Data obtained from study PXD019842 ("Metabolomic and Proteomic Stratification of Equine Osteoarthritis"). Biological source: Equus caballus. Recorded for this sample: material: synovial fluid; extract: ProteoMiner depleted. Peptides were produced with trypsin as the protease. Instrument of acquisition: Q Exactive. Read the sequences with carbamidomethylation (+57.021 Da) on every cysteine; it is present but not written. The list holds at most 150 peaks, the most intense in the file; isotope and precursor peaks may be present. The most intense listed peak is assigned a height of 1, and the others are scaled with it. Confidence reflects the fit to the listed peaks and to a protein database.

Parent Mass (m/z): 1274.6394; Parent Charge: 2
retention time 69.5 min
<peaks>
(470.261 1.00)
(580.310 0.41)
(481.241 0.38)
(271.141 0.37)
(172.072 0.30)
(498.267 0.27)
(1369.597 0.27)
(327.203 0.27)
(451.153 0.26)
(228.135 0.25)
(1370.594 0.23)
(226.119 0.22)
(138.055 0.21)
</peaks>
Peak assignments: 470.261 -> y4 | 172.072 -> b2 | 271.141 -> b3 | 498.267 -> b5 | 481.241 -> b5-NH3 | 580.310 -> b6-NH3 | 228.135 -> int(VQ) | 327.203 -> int(VQV)
Shortlist:
1) GNVQVVIPFLTESYNSSQDPPEK (60%)
Precursor neutral mass: 2547.264 Da